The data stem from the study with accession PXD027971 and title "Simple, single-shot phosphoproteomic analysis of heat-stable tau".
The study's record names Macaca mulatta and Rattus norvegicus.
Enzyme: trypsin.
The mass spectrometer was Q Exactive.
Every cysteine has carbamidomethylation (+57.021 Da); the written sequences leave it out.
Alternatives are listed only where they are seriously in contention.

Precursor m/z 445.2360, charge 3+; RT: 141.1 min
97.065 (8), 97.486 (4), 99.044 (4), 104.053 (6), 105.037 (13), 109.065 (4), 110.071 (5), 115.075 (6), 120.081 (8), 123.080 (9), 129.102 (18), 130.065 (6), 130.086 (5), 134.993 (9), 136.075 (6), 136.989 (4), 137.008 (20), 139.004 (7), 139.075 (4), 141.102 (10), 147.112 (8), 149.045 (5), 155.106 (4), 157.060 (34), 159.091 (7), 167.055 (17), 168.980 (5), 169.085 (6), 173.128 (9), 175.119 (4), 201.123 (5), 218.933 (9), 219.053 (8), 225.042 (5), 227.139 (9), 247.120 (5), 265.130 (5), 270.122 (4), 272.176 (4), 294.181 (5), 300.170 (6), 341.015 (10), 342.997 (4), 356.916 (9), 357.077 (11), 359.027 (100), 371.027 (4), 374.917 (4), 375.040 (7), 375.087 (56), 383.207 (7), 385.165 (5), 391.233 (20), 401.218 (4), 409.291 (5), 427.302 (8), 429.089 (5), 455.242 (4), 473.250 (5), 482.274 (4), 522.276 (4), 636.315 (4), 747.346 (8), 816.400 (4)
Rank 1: LWTVPTNMPFK 99%
Mods: none; Elemental formula: C64H96N14O15S; Calculated monoisotopic mass: 1332.6900 Da; Error: -2.9 ppm; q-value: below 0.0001; Residues whose order the peaks leave open: L1-W2, V4-T6
Fragment ions: {"104.053": "immonium M", "120.081": "immonium F", "129.102": "y1-H2O", "130.086": "y1-NH3", "147.112": "y1", "159.091": "immonium W", "272.176": "a2", "294.181": "y2", "300.170": "b2", "383.207": "b3-H2O", "391.233": "y3", "401.218": "b3", "482.274": "b4-H2O", "522.276": "y4", "636.315": "y5", "816.400": "y7-H2O"}